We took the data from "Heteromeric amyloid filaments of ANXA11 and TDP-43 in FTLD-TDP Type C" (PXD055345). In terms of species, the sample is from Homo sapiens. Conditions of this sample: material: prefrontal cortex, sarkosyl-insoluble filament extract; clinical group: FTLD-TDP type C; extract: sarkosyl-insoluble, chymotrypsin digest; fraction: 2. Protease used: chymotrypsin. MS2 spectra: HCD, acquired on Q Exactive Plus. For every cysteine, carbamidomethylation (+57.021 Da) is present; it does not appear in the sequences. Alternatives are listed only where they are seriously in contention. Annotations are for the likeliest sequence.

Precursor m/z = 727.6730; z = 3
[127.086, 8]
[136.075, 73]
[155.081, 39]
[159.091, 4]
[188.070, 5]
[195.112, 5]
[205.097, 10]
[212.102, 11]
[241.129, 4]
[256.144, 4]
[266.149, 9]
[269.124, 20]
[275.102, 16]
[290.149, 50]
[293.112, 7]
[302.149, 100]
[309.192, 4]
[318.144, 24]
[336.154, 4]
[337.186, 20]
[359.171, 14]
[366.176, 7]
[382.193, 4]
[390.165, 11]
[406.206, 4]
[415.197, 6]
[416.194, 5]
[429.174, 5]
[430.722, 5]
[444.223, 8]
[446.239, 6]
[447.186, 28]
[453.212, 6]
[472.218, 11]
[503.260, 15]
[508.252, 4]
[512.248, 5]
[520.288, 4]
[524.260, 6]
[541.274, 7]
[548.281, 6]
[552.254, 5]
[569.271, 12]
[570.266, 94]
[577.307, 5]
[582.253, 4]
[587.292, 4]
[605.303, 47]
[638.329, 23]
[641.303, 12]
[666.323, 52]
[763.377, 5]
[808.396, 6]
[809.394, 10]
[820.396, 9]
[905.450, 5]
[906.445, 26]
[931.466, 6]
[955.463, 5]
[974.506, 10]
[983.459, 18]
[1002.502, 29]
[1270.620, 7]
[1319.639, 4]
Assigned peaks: 127.086 (internal-PG-CO), 136.075 (imm. Y), 155.081 (internal-PG), 159.091 (imm. W), 195.112 (internal-PP), 205.097 (y1), 212.102 (internal-PGG), 266.149 (internal-PPA), 269.124 (internal-PGGG), 275.102 (b2-H2O), 293.112 (b2), 302.149 (y2), 318.144 (internal-YPG), 337.186 (internal-PPAA), 359.171 (y3), 366.176 (internal-PGGGP), 390.165 (b3), 406.206 (internal-PPPGG), 415.197 (internal-PGYP), 416.194 (y4), 429.174 (b4-H2O), 446.239 (internal-PPPPG), 447.186 (b4), 472.218 (internal-PPGGY), 503.260 (internal-PPPPGG), 512.248 (internal-PGYPP), 569.271 (internal-PPPGGY), 570.266 (y6), 641.303 (y7), 809.394 (y9), 906.445 (y10)
Best match: (+42.01)-SYPGYPPPPGGYPPAAPGGGPW
P(correct): 99%
Other possibilities: -
Modified residues: acetylation on the N-terminus; Molecular formula: C106H137N23O28; Theoretical neutral mass: 2180.0003 Da; Intensity explained: 63%; Bond coverage: 11 of 21; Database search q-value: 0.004; Protein: Annexin A11 (ANXA11, P50995); Position in protein: 2-23